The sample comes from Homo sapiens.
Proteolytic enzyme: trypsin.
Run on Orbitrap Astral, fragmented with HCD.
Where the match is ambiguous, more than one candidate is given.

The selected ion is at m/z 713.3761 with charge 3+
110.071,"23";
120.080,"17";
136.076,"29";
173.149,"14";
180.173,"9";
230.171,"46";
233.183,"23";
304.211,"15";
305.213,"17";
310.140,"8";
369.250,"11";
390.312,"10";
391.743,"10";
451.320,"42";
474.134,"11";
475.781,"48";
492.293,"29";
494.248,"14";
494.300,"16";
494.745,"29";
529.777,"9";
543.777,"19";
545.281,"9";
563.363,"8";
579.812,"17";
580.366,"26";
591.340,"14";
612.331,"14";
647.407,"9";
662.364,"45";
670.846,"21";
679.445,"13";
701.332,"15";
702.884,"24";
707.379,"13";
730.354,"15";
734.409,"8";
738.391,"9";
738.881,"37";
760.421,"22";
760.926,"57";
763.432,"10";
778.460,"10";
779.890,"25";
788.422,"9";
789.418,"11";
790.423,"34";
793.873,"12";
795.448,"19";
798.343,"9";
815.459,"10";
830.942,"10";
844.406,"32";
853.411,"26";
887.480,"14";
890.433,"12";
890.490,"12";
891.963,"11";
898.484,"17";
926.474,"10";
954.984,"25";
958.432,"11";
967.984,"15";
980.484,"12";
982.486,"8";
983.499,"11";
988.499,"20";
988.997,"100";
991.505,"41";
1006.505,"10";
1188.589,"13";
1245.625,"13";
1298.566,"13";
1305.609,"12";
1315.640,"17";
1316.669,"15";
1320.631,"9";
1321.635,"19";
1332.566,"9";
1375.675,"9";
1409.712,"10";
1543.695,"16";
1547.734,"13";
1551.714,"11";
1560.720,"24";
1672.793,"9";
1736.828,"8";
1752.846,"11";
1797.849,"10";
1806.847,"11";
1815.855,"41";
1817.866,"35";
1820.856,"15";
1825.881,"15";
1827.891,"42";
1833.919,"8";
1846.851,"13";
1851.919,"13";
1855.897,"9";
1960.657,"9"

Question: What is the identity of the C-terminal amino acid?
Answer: Lysine, symbol K.

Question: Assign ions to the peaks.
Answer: 475.781 = y5(2+); 662.364 = b3; 451.320 = y1; 738.881 = y9(2+); 844.406 = b11(2+); 136.076 = Y immonium; 580.366 = y2; 779.890 = b10(2+); 305.213 = tag ion; 898.484 = a5; 120.080 = F immonium; 730.354 = b9(2+); 707.379 = precursor-18(3+); 1188.589 = b7; 926.474 = b5

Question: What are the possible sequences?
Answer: [TMTpro]-LEDTYFDRDVEK[TMTpro]
Estimated confidence: very likely, 95%

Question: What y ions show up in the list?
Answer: y1, y2, y5 and y9.

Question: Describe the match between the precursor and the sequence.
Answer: From the calculated m/z, 713.3802, an error of -5.8 ppm follows.